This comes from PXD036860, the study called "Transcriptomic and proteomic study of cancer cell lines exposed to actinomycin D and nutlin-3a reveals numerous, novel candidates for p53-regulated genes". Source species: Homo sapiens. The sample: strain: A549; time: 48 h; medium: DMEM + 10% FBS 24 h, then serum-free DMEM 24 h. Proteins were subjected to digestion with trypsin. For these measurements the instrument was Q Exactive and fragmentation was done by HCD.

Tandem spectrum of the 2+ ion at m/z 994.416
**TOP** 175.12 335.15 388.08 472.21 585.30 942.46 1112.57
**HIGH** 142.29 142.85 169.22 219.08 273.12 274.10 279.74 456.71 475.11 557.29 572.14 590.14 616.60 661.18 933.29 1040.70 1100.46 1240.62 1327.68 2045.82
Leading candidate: C[Pyro-carbamidomethyl]EDSDASQGLGSNVIHC[Carbamidomethyl]R (0.70); alternatively anything else (0.30)
Neutral mass: 1986.817 Da
Ion assignments: {"175.12": "y1", "335.15": "y2", "472.21": "y3", "585.30": "y4", "942.46": "y8", "1112.57": "y10", "1240.62": "y11", "388.08": "b3", "475.11": "b4", "590.14": "b5", "661.18": "b6", "933.29": "b9", "572.14": "b5-H2O", "273.12": "internal SQG"}